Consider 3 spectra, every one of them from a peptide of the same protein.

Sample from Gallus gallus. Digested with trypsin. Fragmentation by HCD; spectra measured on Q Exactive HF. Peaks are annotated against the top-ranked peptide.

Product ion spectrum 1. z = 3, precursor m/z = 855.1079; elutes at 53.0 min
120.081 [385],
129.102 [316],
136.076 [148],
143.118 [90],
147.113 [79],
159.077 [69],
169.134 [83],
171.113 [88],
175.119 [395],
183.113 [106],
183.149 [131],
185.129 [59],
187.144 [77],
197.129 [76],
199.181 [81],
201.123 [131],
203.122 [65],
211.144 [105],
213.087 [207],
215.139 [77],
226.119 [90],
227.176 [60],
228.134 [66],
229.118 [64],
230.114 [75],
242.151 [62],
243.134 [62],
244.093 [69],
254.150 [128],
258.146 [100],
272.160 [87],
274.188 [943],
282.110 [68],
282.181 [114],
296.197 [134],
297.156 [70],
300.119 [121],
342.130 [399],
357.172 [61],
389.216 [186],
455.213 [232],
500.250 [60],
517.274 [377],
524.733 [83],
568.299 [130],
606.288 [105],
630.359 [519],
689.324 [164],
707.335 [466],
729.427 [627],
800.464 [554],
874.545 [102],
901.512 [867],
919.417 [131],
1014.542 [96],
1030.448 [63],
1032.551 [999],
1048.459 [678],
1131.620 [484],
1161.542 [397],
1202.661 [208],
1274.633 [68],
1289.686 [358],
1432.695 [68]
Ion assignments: 175.119 [y1 +R], 274.188 [y2 +V], 389.216 [y3 +D], 517.274 [y4 +Q], 630.359 [y5 +L], 729.427 [y6 +V], 800.464 [y7 +A], 901.512 [y8 +T], 1032.551 [y9 +M], 1131.620 [y10 +V], 1202.661 [y11 +A], 1289.686 [y12 +S], 606.288 [b6], 707.335 [b7 +T], 919.417 [b9 +PD], 1048.459 [b10 +E], 524.733 [b10++], 1161.542 [b11 +L], 1274.633 [b12 +L], 1432.695 [b14 +SA], 500.250 [y4-NH3], 1014.542 [y9-H2O], 689.324 [b7-H2O], 1030.448 [b10-H2O], 143.118 [int. AV-CO], 159.077 [int. SA], 171.113 [int. AV], 183.113 [int. LS-H2O], 199.181 [int. LL-CO], 201.123 [int. LS], 213.087 [int. PD], 215.139 [int. EL-CO], 227.176 [int. LL], 242.151 [int. LQ], 243.134 [int. EL], 244.093 [int. QD], 254.150 [int. LSA-H2O], 258.146 [int. SAV], 272.160 [int. LSA], 342.130 [int. PDE], 455.213 [int. PDEL], 568.299 [int. PDELL], 120.081 [immonium F]
Leading candidate: GGFKDTTPDELLSAVMTAVLQDVR - 99%

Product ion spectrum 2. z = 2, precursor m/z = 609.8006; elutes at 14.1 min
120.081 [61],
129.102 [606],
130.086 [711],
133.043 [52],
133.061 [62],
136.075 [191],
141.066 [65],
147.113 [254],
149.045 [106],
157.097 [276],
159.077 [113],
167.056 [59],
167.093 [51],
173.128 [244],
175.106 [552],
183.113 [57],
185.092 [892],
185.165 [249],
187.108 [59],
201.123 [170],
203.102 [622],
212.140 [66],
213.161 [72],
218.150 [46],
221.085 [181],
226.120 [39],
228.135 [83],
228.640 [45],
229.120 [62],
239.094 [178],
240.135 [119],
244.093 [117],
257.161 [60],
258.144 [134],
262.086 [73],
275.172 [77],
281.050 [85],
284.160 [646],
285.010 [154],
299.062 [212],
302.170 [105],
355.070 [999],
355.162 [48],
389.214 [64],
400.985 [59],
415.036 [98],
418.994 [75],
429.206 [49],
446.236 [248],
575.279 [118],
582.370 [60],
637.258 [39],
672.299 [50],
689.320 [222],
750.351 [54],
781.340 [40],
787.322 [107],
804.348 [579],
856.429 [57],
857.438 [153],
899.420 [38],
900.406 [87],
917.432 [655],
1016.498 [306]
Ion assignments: 147.113 [y1 +K], 275.172 [y2 +Q], 389.214 [y3 +N], 446.236 [y4 +G], 575.279 [y5 +E], 689.320 [y6 +N], 804.348 [y7 +D], 917.432 [y8 +L], 1016.498 [y9 +V], 203.102 [b2 +TT], 302.170 [b3 +V], 129.102 [y1-H2O], 130.086 [y1-NH3], 257.161 [y2-H2O], 258.144 [y2-NH3], 429.206 [y4-NH3], 672.299 [y6-NH3], 787.322 [y7-NH3], 899.420 [y8-H2O], 900.406 [y8-NH3], 185.092 [b2-H2O], 284.160 [b3-H2O], 175.106 [a2], 173.128 [int. TV-CO], 183.113 [int. TV-H2O], 185.165 [int. VL-CO], 201.123 [int. TV], 213.161 [int. VL], 229.120 [int. LD], 244.093 [int. NE]
Leading candidate: TTVLDNEGNQK - 99%

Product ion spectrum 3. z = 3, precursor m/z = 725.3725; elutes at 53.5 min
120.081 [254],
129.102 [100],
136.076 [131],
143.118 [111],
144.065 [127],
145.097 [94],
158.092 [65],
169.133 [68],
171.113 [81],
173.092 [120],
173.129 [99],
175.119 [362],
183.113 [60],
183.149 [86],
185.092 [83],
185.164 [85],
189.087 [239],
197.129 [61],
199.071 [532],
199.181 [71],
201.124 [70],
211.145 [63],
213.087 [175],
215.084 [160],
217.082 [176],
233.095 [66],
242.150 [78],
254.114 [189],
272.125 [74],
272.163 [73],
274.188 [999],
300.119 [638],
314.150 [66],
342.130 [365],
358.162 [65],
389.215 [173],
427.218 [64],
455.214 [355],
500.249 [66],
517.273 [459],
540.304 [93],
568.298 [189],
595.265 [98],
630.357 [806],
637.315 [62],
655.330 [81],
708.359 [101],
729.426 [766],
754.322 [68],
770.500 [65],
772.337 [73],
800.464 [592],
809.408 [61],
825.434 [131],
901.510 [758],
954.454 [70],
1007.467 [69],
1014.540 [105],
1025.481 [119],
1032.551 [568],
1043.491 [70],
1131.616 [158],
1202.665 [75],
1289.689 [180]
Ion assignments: 175.119 [y1 +R], 274.188 [y2 +V], 389.215 [y3 +D], 517.273 [y4 +Q], 630.357 [y5 +L], 729.426 [y6 +V], 800.464 [y7 +A], 901.510 [y8 +T], 1032.551 [y9 +M], 1131.616 [y10 +V], 1202.665 [y11 +A], 1289.689 [y12 +S], 217.082 [b2 +DT], 772.337 [b7], 1043.491 [b10 +LSA], 158.092 [y1-NH3], 500.249 [y4-NH3], 1014.540 [y9-H2O], 199.071 [b2-H2O], 300.119 [b3-H2O], 754.322 [b7-H2O], 1025.481 [b10-H2O], 189.087 [a2], 143.118 [int. AV-CO], 145.097 [int. TA-CO], 171.113 [int. AV], 173.092 [int. TA], 173.129 [int. LS-CO], 183.113 [int. LS-H2O], 185.092 [int. PD-CO], 201.124 [int. LS], 213.087 [int. PD], 215.084 [int. MT-H2O], 233.095 [int. MT], 242.150 [int. LQ], 342.130 [int. PDE], 358.162 [int. DEL], 455.214 [int. PDEL], 568.298 [int. PDELL], 655.330 [int. PDELLS]
Leading candidate: DTTPDELLSAVMTAVLQDVR - 99%

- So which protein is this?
  Acetyl-CoA acyltransferase 1 (ACAA1, A0A8V1AB84).

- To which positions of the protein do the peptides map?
  GGFKDTTPDELLSAVMTAVLQDVR (62-85), DTTPDELLSAVMTAVLQDVR (66-85), TTVLDNEGNQK (238-248).

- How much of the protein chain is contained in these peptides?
  The peptides cover 35 of the 434 residues, i.e. 8%.